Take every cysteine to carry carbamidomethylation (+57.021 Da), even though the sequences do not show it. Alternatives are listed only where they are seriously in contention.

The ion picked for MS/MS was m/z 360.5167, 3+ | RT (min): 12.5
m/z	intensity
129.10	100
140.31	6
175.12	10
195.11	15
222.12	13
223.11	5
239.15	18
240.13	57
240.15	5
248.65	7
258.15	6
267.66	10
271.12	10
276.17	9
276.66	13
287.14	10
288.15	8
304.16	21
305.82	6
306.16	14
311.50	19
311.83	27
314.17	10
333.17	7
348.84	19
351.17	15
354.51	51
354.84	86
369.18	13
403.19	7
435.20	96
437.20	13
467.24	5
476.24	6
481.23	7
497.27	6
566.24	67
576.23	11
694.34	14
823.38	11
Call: QKEKMMRE
ID confidence: 99%
PTMs: none | Formula: C43H78N14O14S2 | Precursor error: +1.8 ppm | Matched intensity: 60% | Backbone bonds with an ion: 6 of 7 | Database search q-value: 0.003 | Source protein: Large ribosomal subunit protein uL22 (LOC113503318, A0A7E5WJV7) | Order not shown by the fragments: R7-E8
Peaks accounted for: 239.15 (b2-H2O), 240.13 (b2-NH3), 248.65 (b4-H2O 2+), 258.15 (internal KE), 287.14 (y2-NH3), 288.15 (internal MR), 304.16 (y2), 314.17 (b5-H2O 2+), 354.51 (parent-H2O 3+), 354.84 (parent-NH3 3+), 369.18 (b3-NH3), 403.19 (y6-H2O 2+), 435.20 (y3), 467.24 (y7-H2O 2+), 476.24 (y7 2+), 497.27 (b4-NH3), 566.24 (y4), 694.34 (y5), 823.38 (y6)

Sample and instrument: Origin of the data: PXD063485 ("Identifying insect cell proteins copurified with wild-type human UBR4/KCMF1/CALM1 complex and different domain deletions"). The sample under study is from Trichoplusia ni. Sample details: strain: High Five cells; material: purified recombinant human UBR4/KCMF1/CALM1 complex with copurified insect proteins; extract: HisTrap affinity and size-exclusion purification. Protein digestion was performed with Asp-N. Acquisition details: instrument Orbitrap Exploris 480, fragmentation HCD.